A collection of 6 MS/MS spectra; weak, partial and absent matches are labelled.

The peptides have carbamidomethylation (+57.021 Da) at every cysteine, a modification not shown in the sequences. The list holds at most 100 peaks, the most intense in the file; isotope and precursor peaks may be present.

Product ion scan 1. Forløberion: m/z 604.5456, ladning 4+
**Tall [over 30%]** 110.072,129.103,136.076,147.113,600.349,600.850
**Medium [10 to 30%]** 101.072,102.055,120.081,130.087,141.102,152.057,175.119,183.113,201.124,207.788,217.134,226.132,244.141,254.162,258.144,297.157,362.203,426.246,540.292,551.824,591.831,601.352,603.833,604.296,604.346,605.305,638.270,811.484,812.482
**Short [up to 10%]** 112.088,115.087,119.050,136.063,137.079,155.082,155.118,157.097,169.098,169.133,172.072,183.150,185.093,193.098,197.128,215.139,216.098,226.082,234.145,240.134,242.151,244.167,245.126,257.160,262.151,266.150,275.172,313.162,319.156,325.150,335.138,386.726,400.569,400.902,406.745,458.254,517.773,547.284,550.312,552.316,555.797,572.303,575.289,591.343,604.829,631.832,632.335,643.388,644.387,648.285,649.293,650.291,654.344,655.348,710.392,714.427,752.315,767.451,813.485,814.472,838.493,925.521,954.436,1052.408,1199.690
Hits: no confident match

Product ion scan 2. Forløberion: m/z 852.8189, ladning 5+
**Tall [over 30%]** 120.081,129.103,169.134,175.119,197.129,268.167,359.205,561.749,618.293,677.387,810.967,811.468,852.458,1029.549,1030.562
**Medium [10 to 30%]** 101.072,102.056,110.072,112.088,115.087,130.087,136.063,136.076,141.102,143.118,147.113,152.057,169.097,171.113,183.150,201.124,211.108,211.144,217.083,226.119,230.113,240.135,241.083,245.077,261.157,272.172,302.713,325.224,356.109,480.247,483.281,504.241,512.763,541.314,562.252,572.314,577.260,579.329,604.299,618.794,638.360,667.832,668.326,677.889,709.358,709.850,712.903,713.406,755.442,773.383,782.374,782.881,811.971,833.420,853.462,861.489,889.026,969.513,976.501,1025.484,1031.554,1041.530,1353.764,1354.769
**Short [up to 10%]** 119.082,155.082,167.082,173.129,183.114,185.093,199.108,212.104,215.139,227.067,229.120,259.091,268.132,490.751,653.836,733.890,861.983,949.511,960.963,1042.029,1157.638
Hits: none found

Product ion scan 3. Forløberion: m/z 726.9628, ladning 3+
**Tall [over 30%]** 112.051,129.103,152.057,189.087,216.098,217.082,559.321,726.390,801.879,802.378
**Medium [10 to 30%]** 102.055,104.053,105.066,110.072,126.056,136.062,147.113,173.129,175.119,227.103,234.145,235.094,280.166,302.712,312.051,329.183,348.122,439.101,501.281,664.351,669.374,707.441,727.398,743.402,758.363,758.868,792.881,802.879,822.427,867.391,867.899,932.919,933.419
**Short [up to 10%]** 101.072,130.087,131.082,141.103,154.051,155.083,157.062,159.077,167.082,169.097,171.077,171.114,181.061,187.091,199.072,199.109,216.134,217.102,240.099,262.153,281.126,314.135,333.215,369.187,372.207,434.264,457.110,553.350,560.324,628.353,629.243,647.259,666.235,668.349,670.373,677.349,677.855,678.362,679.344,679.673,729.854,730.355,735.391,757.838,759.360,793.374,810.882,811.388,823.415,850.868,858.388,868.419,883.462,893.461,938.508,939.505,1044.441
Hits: {"SEMMSGGSNAERSES(ph)PSISR": "moderate", "SEMMSGGSNAERS(ph)ESPSISR": "very weak"}
Fragment annotation under the best match: imm E 102.055, imm M 104.053, y1+ 175.119, a2+ 189.087, b2-H2O+ 199.072, b2+ 217.082, y2+ 262.153, y5++ 280.166, b3+ 348.122, y5+ 559.321, y5+ isotope 560.324, y6-H3PO4+ 628.353, y14-H3PO4++ 729.854, y14-H3PO4++ isotope 730.355, y15-H3PO4++ 758.363, y15-H3PO4++ isotope 758.868, y15-H3PO4++ 2nd isotope 759.360, y16-H3PO4++ 801.879, y16-H3PO4++ isotope 802.378, y16-H3PO4++ 2nd isotope 802.879, y16++ 850.868, y17-H3PO4++ 867.391, y17-H3PO4++ isotope 867.899, y18-H3PO4++ 932.919, y18-H3PO4++ isotope 933.419

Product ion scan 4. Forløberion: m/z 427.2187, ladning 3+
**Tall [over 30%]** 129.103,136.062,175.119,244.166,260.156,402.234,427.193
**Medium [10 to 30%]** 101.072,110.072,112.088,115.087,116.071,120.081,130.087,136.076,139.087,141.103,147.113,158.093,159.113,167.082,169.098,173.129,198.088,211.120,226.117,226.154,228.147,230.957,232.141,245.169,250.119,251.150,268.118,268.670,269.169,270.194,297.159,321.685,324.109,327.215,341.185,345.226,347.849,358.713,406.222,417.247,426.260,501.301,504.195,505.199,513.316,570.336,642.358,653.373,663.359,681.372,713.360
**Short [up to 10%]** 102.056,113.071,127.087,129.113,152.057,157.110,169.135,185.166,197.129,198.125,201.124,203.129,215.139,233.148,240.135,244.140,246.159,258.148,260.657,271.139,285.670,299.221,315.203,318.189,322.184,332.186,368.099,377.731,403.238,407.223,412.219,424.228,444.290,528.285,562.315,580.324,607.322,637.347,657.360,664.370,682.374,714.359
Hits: {"ARVPSS(ph)TVSAPK": "weak", "ARVPS(ph)STVSAPK": "weak", "ARVPSST(ph)VSAPK": "very weak"}
Fragment annotation under the best match: imm R-NH3 112.088, y1-H2O+ 129.103, imm R 129.113, y1-NH3+ 130.087, y1+ 147.113, b2-NH3+ 211.120, y2-H2O+ 226.154, b2+ 228.147, internal VSA-H2O 240.135, y2+ 244.166, y2+ isotope 245.169, y5++ 251.150, internal VSA 258.148, a3+ 299.221, y3+ 315.203, b3+ 327.215, b7-H3PO4++ 341.185, y4+ 402.234, y4+ isotope 403.238, y5+ 501.301, b6-H3PO4+ 580.324, b7-H3PO4+ 681.372, b7-H3PO4+ isotope 682.374

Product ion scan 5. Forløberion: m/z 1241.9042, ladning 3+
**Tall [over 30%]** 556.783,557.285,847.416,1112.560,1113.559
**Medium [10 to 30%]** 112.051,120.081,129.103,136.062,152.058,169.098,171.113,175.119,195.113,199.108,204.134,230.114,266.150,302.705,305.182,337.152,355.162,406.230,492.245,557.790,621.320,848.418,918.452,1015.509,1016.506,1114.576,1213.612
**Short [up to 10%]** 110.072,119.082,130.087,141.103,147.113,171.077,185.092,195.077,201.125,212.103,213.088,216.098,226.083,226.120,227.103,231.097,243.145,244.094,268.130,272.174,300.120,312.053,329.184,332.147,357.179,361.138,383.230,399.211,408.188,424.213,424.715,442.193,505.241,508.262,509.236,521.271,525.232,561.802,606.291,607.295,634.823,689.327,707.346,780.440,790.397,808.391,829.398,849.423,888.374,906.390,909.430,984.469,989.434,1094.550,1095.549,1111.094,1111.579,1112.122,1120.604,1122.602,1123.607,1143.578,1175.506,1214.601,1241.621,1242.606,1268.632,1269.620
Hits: not identified

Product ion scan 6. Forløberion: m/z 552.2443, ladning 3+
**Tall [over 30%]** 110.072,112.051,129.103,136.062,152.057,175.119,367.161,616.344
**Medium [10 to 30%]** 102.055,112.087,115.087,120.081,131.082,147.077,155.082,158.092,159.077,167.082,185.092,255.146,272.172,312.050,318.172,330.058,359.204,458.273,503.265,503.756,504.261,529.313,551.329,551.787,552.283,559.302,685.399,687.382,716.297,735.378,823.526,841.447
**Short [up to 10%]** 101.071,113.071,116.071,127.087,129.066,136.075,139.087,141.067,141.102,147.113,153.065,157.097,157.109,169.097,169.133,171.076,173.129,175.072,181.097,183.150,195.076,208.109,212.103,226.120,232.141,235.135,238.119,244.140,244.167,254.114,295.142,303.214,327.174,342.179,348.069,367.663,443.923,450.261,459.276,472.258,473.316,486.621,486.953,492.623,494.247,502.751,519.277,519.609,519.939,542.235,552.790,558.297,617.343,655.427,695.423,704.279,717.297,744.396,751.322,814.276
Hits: {"SSS(ph)NRSDPGASAVSPR": "weak", "SSSNRS(ph)DPGASAVSPR": "very weak", "SS(ph)SNRSDPGASAVSPR": "very weak", "S(ph)SSNRSDPGASAVSPR": "very weak"}
Fragment annotation under the best match: imm R-NH3 112.087, a2+ 147.077, y1-H2O+ 157.109, y1-NH3+ 158.092, b2+ 175.072, y1+ 175.119, internal PGA 226.120, y2-NH3+ 255.146, y2+ 272.172, y3-NH3+ 342.179, y3+ 359.204, y4+ 458.273, y4+ isotope 459.276, y5+ 529.313, y6+ 616.344, y6+ isotope 617.343, y7+ 687.382, b7-H3PO4+ 716.297, b7-H3PO4+ isotope 717.297, y8+ 744.396, b7+ 814.276, y9+ 841.447

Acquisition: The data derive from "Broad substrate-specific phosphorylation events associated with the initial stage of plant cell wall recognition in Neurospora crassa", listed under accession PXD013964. Derived from Neurospora crassa. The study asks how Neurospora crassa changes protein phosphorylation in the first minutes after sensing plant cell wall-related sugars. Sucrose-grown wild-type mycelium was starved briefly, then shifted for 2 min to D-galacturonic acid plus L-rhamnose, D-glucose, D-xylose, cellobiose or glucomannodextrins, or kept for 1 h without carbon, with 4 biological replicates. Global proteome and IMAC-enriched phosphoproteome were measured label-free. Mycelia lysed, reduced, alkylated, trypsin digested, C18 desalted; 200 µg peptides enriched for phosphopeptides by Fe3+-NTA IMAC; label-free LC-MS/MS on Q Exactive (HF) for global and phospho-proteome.